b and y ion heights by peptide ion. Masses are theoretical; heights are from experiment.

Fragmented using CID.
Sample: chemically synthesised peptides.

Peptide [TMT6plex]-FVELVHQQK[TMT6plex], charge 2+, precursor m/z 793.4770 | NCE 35
376.276 = 0.22 = y1+
377.239 = 0.27 = b1+
385.230 = 0.02 = y4++
476.307 = 0.20 = b2+
477.784 = 0.03 = b6++
504.334 = 0.28 = y2+
541.813 = 0.02 = b7++
605.350 = 0.79 = b3+
632.393 = 0.42 = y3+
718.434 = 0.82 = b4+
769.452 = 1.00 = y4+
817.502 = 0.74 = b5+
868.520 = 0.39 = y5+
954.561 = 0.30 = b6+
981.604 = 0.34 = y6+
1082.620 = 0.21 = b7+
1110.647 = 0.26 = y7+
1209.715 = 0.22 = y8+
1210.678 = 0.21 = b8+

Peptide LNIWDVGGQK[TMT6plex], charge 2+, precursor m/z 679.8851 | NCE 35
228.134 = 0.11 = b2+
341.218 = 0.13 = b3+
359.226 = 0.09 = y5++
376.276 = 0.94 = y1+
416.740 = 0.15 = y6++
504.334 = 0.25 = y2+
509.780 = 0.15 = y7++
527.298 = 0.15 = b4+
561.356 = 0.30 = y3+
566.322 = 0.23 = y8++
618.377 = 1.00 = y4+
623.343 = 0.13 = y9++
642.325 = 0.23 = b5+
717.446 = 0.26 = y5+
741.393 = 0.36 = b6+
798.414 = 0.15 = b7+
832.473 = 0.38 = y6+
855.436 = 0.09 = b8+
983.495 = 0.40 = b9+
1018.552 = 0.23 = y7+

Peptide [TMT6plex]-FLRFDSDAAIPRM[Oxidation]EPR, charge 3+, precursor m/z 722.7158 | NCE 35
272.172 = 0.40 = y2+
454.763 = 0.04 = b5++
498.279 = 0.02 = b6++
528.785 = 0.40 = y9++
555.793 = 0.04 = b7++
626.830 = 0.02 = b9++
629.814 = 0.11 = y11++
683.372 = 0.04 = b10++
687.328 = 0.02 = y12++
704.351 = 0.04 = y5+
760.862 = 0.02 = y13++
809.949 = 0.02 = b12++
883.466 = 0.04 = b13++
908.519 = 0.20 = b5+
947.988 = 1.00 = b14++
995.551 = 0.02 = b6+
996.514 = 0.04 = b15++
1110.578 = 0.29 = b7+

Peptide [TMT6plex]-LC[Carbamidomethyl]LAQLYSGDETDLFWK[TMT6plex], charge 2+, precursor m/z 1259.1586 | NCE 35
376.276 = 0.12 = y1+
503.285 = 0.24 = b2+
562.355 = 0.41 = y2+
616.369 = 0.29 = b3+
687.406 = 0.48 = b4+
709.423 = 0.29 = y3+
815.465 = 1.00 = b5+
822.508 = 0.96 = y4+
915.959 = 0.02 = y13++
928.549 = 0.84 = b6+
937.534 = 0.16 = y5+
951.478 = 0.01 = y14++
1038.582 = 0.23 = y6+
1088.035 = 0.01 = y16++
1091.612 = 0.61 = b7+
1167.625 = 0.60 = y7+
1178.644 = 0.30 = b8+
1235.666 = 0.07 = b9+
1282.652 = 0.10 = y8+
1339.673 = 0.40 = y9+
1350.693 = 0.52 = b10+
1426.705 = 0.62 = y10+
1479.735 = 0.15 = b11+
1580.783 = 0.06 = b12+
1589.769 = 0.65 = y11+
1695.810 = 0.45 = b13+
1702.853 = 0.29 = y12+
1808.894 = 0.16 = b14+
1830.911 = 0.10 = y13+
1901.948 = 0.15 = y14+
1955.962 = 0.17 = b15+

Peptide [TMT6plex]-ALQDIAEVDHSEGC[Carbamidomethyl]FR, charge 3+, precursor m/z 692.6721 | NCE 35
301.207 = 0.04 = b1+
322.187 = 0.04 = y2+
414.291 = 0.09 = b2+
446.690 = 0.24 = y7++
482.218 = 0.11 = y3+
504.204 = 0.09 = y8++
539.240 = 0.26 = y4+
542.350 = 0.15 = b3+
553.738 = 0.13 = y9++
618.259 = 0.13 = y10++
653.778 = 0.39 = y11++
657.377 = 1.00 = b4+
661.351 = 0.85 = b10++
668.282 = 0.67 = y5+
704.867 = 0.17 = b11++
710.320 = 0.24 = y12++
755.314 = 0.54 = y6+
767.833 = 0.11 = y13++
769.388 = 0.15 = b12++
770.461 = 0.28 = b5+
797.899 = 0.04 = b13++
831.862 = 0.02 = y14++
841.498 = 0.28 = b6+
877.914 = 0.09 = b14++
888.404 = 0.15 = y15++
892.373 = 0.46 = y7+
951.449 = 0.26 = b15++
970.541 = 0.33 = b7+
1007.400 = 0.26 = y8+
1069.609 = 0.09 = b8+
1106.468 = 0.09 = y9+
1184.636 = 0.22 = b9+
1235.511 = 0.04 = y10+
1306.548 = 0.02 = y11+

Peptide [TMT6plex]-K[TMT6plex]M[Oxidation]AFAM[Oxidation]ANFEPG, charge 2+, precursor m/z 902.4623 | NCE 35
585.824 = 0.02 = b6++
621.343 = 0.01 = b7++
678.364 = 0.04 = b8++
751.899 = 0.17 = b9++
816.420 = 1.00 = b10++
864.946 = 0.02 = b11++
952.569 = 0.01 = b4+
1023.606 = 0.01 = b5+
1631.833 = 0.01 = b10+

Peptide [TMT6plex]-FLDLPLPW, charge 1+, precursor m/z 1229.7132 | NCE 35
377.239 = 0.04 = b1+
415.234 = 0.03 = y3+
490.323 = 0.08 = b2+
605.350 = 1.00 = b3+
625.371 = 0.03 = y5+
718.434 = 0.21 = b4+
815.486 = 0.62 = b5+
928.570 = 0.30 = b6+
1025.623 = 0.01 = b7+

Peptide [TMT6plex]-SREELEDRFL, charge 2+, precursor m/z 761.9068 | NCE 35
279.170 = 0.03 = y2+
435.271 = 0.86 = y3+
473.303 = 0.15 = b2+
487.261 = 0.16 = b6++
525.759 = 0.03 = y8++
544.775 = 0.34 = b7++
550.298 = 0.59 = y4+
602.346 = 0.27 = b3+
603.809 = 0.14 = y9++
622.825 = 0.60 = b8++
679.341 = 0.05 = y5+
696.359 = 0.77 = b9++
731.389 = 0.81 = b4+
792.425 = 0.26 = y6+
844.473 = 0.07 = b5+
921.468 = 0.10 = y7+
973.515 = 0.64 = b6+
1050.510 = 0.25 = y8+
1088.542 = 1.00 = b7+

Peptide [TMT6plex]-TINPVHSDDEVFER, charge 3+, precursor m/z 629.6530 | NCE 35
304.162 = 0.01 = y2+
331.218 = 0.02 = b1+
444.302 = 0.06 = b2+
446.266 = 0.17 = b6++
451.230 = 0.03 = y3+
455.201 = 0.02 = y7++
489.782 = 0.10 = b7++
498.717 = 0.02 = y8++
547.296 = 0.07 = b8++
550.298 = 0.06 = y4+
558.345 = 1.00 = b3+
567.247 = 0.76 = y9++
604.809 = 0.14 = b9++
655.398 = 0.06 = b4+
665.307 = 0.05 = y11++
669.330 = 0.11 = b10++
679.341 = 0.11 = y5+
718.865 = 0.10 = b11++
754.466 = 0.76 = b5+
792.399 = 0.03 = b12++
794.368 = 0.09 = y6+
856.920 = 0.09 = b13++
909.395 = 0.12 = y7+
978.557 = 0.02 = b7+
996.427 = 0.39 = y8+
1133.486 = 0.38 = y9+

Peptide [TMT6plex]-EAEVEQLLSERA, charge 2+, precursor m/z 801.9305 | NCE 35
246.156 = 0.05 = y2+
344.703 = 0.13 = y6++
359.213 = 0.37 = b1+
375.199 = 0.05 = y3+
408.732 = 0.08 = y7++
430.250 = 0.26 = b2+
462.231 = 0.24 = y4+
473.254 = 0.08 = y8++
522.788 = 0.05 = y9++
559.292 = 0.68 = b3+
575.315 = 0.16 = y5+
587.309 = 0.03 = y10++
622.828 = 0.03 = y11++
658.361 = 0.55 = b4+
688.399 = 0.71 = y6+
757.407 = 1.00 = b11++
787.404 = 0.63 = b5+
816.457 = 0.45 = y7+
915.462 = 0.53 = b6+
945.500 = 0.24 = y8+
1028.546 = 0.45 = b7+
1044.568 = 0.50 = y9+
1141.630 = 0.97 = b8+
1173.611 = 0.21 = y10+
1228.662 = 0.11 = b9+
1244.648 = 0.37 = y11+
1357.705 = 0.13 = b10+